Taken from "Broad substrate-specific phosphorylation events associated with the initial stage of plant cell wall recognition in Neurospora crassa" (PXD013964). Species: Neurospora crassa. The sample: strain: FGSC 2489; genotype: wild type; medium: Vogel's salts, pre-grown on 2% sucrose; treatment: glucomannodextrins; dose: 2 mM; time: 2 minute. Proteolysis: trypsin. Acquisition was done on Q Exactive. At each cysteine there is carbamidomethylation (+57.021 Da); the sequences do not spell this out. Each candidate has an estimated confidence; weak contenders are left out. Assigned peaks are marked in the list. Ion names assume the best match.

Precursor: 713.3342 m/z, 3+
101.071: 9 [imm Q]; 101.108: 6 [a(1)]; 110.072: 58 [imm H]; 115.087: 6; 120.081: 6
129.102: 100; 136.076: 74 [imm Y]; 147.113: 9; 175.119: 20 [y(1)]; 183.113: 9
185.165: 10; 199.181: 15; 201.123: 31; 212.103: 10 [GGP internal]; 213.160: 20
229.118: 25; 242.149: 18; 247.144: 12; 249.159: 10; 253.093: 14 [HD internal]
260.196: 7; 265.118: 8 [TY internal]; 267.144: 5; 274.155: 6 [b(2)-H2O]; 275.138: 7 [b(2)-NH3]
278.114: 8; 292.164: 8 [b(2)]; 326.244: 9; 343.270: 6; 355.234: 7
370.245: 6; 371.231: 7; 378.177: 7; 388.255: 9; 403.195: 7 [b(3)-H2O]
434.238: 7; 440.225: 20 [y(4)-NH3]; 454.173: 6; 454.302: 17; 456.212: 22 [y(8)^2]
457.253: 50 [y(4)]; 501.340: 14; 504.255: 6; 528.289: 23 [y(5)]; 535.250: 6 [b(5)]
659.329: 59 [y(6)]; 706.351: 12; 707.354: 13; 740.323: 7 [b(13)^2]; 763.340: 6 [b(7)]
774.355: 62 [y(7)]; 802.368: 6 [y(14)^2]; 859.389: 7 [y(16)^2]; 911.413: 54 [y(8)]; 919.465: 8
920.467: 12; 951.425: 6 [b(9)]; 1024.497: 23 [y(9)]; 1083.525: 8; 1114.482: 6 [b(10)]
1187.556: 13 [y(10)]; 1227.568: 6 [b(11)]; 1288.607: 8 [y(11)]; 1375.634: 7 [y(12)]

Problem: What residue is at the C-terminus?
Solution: Arginine, R.

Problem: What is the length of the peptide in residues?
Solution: 19 residues in total.

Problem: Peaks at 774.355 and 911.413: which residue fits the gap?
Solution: Difference 137.058, in line with histidine (H) (residue mass 137.059).

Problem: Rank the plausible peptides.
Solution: KYEGGPMSTYLHDMAPGQR, 99%

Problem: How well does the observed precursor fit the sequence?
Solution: +4.1 ppm, based on a calculated m/z of 713.3313.